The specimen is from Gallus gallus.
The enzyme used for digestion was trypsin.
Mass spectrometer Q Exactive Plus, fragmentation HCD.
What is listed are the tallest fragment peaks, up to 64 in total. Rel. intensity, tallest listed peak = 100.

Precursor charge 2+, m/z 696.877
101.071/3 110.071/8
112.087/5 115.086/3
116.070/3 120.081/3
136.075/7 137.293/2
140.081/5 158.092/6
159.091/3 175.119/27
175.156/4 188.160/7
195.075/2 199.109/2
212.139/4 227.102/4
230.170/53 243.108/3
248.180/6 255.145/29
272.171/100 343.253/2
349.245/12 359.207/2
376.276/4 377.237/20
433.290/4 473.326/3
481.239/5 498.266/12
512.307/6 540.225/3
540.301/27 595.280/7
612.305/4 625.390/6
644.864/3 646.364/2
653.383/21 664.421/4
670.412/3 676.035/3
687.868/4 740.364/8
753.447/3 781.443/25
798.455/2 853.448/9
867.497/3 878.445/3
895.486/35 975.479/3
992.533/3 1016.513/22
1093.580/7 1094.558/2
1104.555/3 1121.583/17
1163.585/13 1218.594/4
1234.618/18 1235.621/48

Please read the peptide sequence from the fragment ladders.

The precursor, m/z 696.877 with charge state 2+, has neutral mass 1391.739 Da.

We read the y series from the C-terminus, starting from water plus a proton (19.018):
y1 175.119: +156.101 = R
y2 272.171: +97.052 = P
y4 498.266: +226.095 = a gap (could be E + P, in either order)
y5 612.305: +114.039 = N
y6 740.364: +128.059 = Q
y7 853.448: +113.084 = L/I
y8 1016.513: +163.065 = Y
What is left from the last y ion to MH+: 376.23 = F with the terminal +229.16

b ions, from the N-terminus, starting at a proton (1.007):
b1 377.237: +376.230 = F with the terminal +229.16
b2 540.301: +163.064 = Y
b3 653.383: +113.082 = L/I
b4 781.443: +128.060 = Q
b5 895.486: +114.043 = N
b6 992.533: +97.047 = P
b7 1121.583: +129.050 = E
Subtracting water and the last b ion from MH+: 253.15 = a gap (could be P + R, in either order)

The peptide [+229.1629]-FYIQNPEPR is the match, with a theoretical mass of 1391.740 Da. Telling L from I takes more than these masses.

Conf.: 99%
Ions assigned:
101.07  Imm-Q
112.09  Imm-R-NH3
120.08  Imm-F
136.08  Imm-Y
158.09  y1-NH3
175.12  y1
199.11  int. PE-CO
227.10  int. PE
230.17  tag ion
243.11  int. QN
255.15  y2-NH3
272.17  y2
349.25  a1
377.24  b1
481.24  y4-NH3
498.27  y4
512.31  a2
540.30  b2
595.28  y5-NH3
612.31  y5
625.39  a3
653.38  b3
687.87  prec-H2O++
740.36  y6
753.45  a4
781.44  b4
853.45  y7
895.49  b5
992.53  b6
1016.51  y8
1093.58  a7
1104.56  b7-NH3
1121.58  b7